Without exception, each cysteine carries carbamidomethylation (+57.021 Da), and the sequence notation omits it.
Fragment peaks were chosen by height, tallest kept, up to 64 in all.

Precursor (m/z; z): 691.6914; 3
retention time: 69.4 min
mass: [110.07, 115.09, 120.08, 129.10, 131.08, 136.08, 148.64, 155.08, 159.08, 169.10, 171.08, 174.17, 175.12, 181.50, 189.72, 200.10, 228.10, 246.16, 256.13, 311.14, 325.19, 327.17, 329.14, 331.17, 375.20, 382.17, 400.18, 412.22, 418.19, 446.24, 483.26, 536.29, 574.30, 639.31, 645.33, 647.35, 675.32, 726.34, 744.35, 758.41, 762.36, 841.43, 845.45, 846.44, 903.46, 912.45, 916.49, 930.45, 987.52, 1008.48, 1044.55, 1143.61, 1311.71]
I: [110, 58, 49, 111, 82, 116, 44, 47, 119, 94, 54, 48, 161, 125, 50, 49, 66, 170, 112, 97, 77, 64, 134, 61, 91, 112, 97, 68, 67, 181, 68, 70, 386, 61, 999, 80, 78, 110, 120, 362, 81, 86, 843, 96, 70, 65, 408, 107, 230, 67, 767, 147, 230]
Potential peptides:
1. SASTASGLSPAVGAASLAQAEAR (99%)
Modifications: none
Molecular formula: C85H145N27O33
Calculated mass: 2072.0498 Da
Precursor mass error: +1.2 ppm
Backbone bonds with an ion: 16 of 22
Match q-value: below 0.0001
Organism: Toxoplasma gondii
Neutral mass: 2072.052 Da
Fragment annotation: a2 (131.08); b2 (159.08); internal PA (169.10); y1 (175.12); internal AQ (200.10); b3-H2O (228.10); y2 (246.16); internal SPA (256.13); internal PAVG (325.19); b4-H2O (329.14); y3 (375.20); b5-H2O (400.18); b5 (418.19); y4 (446.24); y5 (574.30); y6 (645.33); y14-H2O(2+) (647.35); b8 (675.32); b9-H2O (744.35); y7 (758.41); b9 (762.36); y8 (845.45); b11-H2O (912.45); y9 (916.49); b11 (930.45); y10 (987.52); y11 (1044.55); y12 (1143.61); y14 (1311.71)

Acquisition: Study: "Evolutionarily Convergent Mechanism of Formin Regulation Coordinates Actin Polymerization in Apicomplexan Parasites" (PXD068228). Species of origin: Toxoplasma gondii ME49. The sample: strain: ME49; extract: in-gel tryptic digest. Proteolysis: trypsin. Mass spectrometer used: Orbitrap Eclipse.